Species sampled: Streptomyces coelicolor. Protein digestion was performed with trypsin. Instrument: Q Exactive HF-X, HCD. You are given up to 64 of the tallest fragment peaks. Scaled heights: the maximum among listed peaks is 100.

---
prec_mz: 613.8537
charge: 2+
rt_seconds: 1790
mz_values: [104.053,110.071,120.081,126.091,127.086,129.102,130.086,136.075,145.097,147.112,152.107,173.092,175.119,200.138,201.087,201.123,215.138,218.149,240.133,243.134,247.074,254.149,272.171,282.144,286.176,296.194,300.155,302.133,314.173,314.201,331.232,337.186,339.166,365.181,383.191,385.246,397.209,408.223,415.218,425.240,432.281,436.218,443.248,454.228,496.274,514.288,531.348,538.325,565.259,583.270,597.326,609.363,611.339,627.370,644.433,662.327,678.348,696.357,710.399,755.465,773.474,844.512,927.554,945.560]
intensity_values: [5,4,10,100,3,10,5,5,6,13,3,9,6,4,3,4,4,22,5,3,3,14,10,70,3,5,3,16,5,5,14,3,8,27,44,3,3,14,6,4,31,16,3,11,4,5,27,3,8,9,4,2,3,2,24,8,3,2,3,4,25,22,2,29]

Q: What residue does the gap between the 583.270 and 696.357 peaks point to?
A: A gap of 113.087 fits leucine or isoleucine (L/I), residue mass 113.084.

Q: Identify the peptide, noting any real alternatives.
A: [Gln->pyro-Glu]-QK[Acetyl]TAEIVTLAK
Confidence: 99%
Other contenders: none found

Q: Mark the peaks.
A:
mz,ion
147.112,y1 +K
218.149,y2 +A
331.232,y3 +L
432.281,y4 +T
531.348,y5 +V
644.433,y6 +I
773.474,y7 +E
844.512,y8 +A
945.560,y9 +T
282.144,b2 +[Gln->pyro-Glu]-QK[Acetyl]
383.191,b3 +T
454.228,b4 +A
583.270,b5 +E
696.357,b6 +I
129.102,y1-H2O
130.086,y1-NH3
200.138,y2-H2O
201.123,y2-NH3
755.465,y7-H2O
927.554,y9-H2O
365.181,b3-H2O
436.218,b4-H2O
565.259,b5-H2O
678.348,b6-H2O
496.274,b9-H2O^2
254.149,a2
145.097,int. TA-CO
173.092,int. TA
201.087,int. AE
215.138,int. TL
243.134,int. EI
286.176,int. TLA
302.133,int. TAE
385.246,int. VTLA
415.218,int. TAEI
443.248,int. EIVT
126.091,K(ac)-NH3 immonium

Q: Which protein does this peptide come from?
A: 5-methyltetrahydropteroyltriglutamate--homocysteine methyltransferase (metE, Q93J59), residues 363 to 373.

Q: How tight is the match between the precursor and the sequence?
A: The m/z should be 613.8532 in theory, so the error is +0.8 ppm.